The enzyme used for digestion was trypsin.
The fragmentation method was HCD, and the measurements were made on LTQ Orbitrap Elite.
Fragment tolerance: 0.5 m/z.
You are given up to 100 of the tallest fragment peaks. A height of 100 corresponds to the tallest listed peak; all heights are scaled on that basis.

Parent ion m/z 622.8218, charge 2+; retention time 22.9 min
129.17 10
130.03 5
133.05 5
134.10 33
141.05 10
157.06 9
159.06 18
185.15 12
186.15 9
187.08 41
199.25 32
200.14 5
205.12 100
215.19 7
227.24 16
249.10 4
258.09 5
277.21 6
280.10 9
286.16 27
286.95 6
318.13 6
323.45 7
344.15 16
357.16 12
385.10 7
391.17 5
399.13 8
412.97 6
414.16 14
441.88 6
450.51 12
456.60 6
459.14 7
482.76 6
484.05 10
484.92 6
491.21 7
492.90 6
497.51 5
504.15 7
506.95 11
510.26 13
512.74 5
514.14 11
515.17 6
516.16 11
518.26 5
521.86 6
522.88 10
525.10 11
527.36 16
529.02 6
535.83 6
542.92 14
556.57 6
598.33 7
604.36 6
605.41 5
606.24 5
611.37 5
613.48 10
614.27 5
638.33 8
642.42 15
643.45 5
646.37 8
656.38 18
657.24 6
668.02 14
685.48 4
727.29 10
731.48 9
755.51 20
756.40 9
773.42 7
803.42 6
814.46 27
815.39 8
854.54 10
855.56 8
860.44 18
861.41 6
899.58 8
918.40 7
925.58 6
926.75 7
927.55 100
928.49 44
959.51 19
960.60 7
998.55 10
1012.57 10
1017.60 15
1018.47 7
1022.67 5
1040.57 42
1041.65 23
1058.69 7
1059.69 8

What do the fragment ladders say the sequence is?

Precursor: m/z 622.8218; charge: 2+; neutral mass: 1243.629 Da.

y ladder (C-terminus first), start = water + proton (19.018):
y1 134.10: +115.08 = D
y2 205.12: +71.02 = A
y3 318.13: +113.01 = L/I
y? 731.48: +413.35 = a stretch of undetermined residues
y? 860.44: +128.96 = E
y? 959.51: +99.07 = V
y? 1058.69: +99.18 = V
From: last y ion; to: whole peptide (MH+); difference: 185.95 = a gap that fits W, or A + D, or E + G, or S + V (order open)

b series, read from the N-terminus, beginning at a proton (1.007):
b? 187.08: +186.07 = a gap that fits W, or A + D, or E + G, or S + V (order open)
b? 286.16: +99.08 = V
b? 514.14: +227.98 = a gap that fits D + L/I, or E + V, or M + P, or N + N (order open)
b? 642.42: +128.28 = K/Q
b? 814.46: +172.04 = a gap that fits A + T, or D + G (order open)
b? 927.55: +113.09 = L/I
b? 1040.57: +113.02 = L/I
Beyond the last b ion, up to the whole peptide (MH+, less water): 186.06 = a gap that fits W, or A + D, or E + G, or S + V (order open)

Result: (186.07 Da)VVE(K/Q)(172.04 Da)LLAD, incomplete where a mass is shown. I and L are not distinguished.

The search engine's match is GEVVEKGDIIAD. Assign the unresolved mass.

GE weighs 186.064, for the gap of 186.07.
GD weighs 172.048, for the gap of 172.04.
The peptide's calculated mass is 1243.630 Da.

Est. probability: 99%
Assigned peaks: 134.10 -> y1 +D, 205.12 -> y2 +A, 318.13 -> y3 +I, 731.48 -> y7, 860.44 -> y8 +E, 959.51 -> y9 +V, 1058.69 -> y10 +V, 187.08 -> b2 +GE, 286.16 -> b3 +V, 514.14 -> b5 +VE, 642.42 -> b6 +K, 814.46 -> b8 +GD, 927.55 -> b9 +I, 1040.57 -> b10 +I, 1022.67 -> b10-H2O, 159.06 -> a2, 258.09 -> a3, 1012.57 -> a10, 357.16 -> a4 or y7-H2O 2+, 643.45 -> b6 iso1, 815.39 -> b8 iso1, 861.41 -> y8 iso1, 928.49 -> b9 iso1, 960.60 -> y9 iso1, 1041.65 -> b10 iso1